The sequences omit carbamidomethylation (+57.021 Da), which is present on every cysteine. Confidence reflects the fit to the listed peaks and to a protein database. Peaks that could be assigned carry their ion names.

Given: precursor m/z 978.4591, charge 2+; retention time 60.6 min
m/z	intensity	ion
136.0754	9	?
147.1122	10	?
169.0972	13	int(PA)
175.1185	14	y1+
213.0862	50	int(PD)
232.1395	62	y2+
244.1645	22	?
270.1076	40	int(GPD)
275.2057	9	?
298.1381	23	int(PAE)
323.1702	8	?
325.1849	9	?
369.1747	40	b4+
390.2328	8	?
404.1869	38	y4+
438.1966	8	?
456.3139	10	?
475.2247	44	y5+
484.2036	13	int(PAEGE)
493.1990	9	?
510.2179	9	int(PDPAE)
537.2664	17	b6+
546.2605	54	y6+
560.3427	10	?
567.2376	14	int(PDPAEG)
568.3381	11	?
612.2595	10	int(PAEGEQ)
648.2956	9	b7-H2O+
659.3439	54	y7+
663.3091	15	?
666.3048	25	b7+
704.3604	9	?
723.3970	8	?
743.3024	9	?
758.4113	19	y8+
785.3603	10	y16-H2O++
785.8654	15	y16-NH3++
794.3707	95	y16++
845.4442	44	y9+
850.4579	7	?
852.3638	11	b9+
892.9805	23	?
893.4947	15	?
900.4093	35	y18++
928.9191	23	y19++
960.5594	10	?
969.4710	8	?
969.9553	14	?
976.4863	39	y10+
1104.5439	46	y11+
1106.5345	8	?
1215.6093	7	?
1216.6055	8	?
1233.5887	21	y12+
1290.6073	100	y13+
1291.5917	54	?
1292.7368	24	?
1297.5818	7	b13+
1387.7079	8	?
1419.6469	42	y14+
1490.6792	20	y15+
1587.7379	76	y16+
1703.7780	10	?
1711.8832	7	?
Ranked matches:
  VGPDPAEGEQMSVLAAGDGR | 0.99
Monoisotopic mass: 1954.9055 Da
Backbone bonds with an ion: 17 of 19
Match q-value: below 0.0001
Protein match: High-affinity choline transporter 1 (A0A7M6UQZ8)
Organism: Nasonia vitripennis
Precursor neutral mass: 1954.904 Da

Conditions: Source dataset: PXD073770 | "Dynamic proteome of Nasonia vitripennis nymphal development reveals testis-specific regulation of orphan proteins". This one is from Nasonia vitripennis. Cleaved with trypsin. The mass spectrometer used for acquisition was Q Exactive HF.